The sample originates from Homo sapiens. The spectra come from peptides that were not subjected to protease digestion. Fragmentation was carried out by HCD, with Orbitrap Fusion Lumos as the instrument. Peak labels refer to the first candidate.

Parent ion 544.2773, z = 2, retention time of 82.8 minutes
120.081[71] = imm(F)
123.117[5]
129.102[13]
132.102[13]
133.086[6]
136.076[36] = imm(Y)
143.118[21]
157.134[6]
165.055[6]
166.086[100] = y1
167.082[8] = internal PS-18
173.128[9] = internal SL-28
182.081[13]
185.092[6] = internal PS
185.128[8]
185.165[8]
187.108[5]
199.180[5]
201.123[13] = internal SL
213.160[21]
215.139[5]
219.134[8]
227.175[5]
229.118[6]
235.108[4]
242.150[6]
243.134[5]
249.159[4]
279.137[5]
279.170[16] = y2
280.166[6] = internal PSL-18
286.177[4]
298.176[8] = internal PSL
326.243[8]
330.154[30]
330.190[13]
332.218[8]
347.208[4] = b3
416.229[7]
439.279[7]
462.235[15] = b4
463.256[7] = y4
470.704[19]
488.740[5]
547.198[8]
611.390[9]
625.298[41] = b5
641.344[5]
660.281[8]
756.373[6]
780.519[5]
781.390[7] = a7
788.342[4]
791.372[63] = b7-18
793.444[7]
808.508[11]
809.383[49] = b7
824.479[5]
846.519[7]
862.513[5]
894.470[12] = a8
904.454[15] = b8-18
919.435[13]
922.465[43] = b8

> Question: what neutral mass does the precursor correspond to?
Computed: 1086.540 Da. Method: (m/z − 1.00728) × 2.

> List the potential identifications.
KAFDYPSLF
Chance of being right: 0.99

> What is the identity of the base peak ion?
m/z 166.086 is y1: the last residue (F), charge 1+.